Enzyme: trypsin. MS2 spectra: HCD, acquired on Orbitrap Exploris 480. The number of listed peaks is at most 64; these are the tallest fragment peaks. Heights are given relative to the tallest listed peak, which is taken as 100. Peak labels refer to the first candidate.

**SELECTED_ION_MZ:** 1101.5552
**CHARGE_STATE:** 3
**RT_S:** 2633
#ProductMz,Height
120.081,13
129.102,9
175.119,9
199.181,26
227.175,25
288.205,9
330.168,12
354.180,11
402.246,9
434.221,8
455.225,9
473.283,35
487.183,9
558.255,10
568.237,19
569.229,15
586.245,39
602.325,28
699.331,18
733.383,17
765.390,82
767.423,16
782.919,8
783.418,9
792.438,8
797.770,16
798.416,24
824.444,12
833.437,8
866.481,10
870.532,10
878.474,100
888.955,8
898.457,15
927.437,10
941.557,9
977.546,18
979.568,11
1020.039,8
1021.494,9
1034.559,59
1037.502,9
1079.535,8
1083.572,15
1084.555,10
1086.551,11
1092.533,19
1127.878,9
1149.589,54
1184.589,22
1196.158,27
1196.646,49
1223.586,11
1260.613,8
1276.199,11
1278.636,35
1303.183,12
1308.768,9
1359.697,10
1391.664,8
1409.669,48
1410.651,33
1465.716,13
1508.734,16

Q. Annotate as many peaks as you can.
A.
- y1 +R, 175.119
- y2 +I, 288.205
- y3 +N, 402.246
- y4 +A, 473.283
- y5 +E, 602.325
- y6 +Y, 765.390
- y7 +I, 878.474
- y8 +V, 977.546
- y9 +G, 1034.559
- y10 +D, 1149.589
- y11 +E, 1278.636
- y12 +M, 1409.669
- y13 +V, 1508.734
- b4, 487.183
- b5 +V, 586.245
- b6 +I, 699.331
- b8 +VE, 927.437
- b10 +KE, 1184.589
- b13^2 +PIA, 733.383
- b14^2 +V, 782.919
- b15^2 +T, 833.437
- y11-18, 1260.613
- y12-18, 1391.664
- b5-18, 568.237
- b5-17, 569.229
- b15-18^2, 824.444
- b16-18^2, 888.955
- a5, 558.255
- int. VTE, 330.168
- b14^2 13C, 783.418

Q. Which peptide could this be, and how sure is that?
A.
- EENNVIVEKEPIAVTEVMEDGVIYEANIR (very strong)

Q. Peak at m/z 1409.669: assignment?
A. Ion y12 is the peak at m/z 1409.669: the last 12 residues (MEDGVIYEANIR), charge 1+.

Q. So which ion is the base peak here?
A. The peak at m/z 878.474 belongs to y7, i.e. the last 7 residues (IYEANIR), charge 1+.

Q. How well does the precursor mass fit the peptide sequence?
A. Taking 1101.5535 as the calculated m/z, the error equals +1.5 ppm.

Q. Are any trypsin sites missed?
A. The peptide has 1, after K9.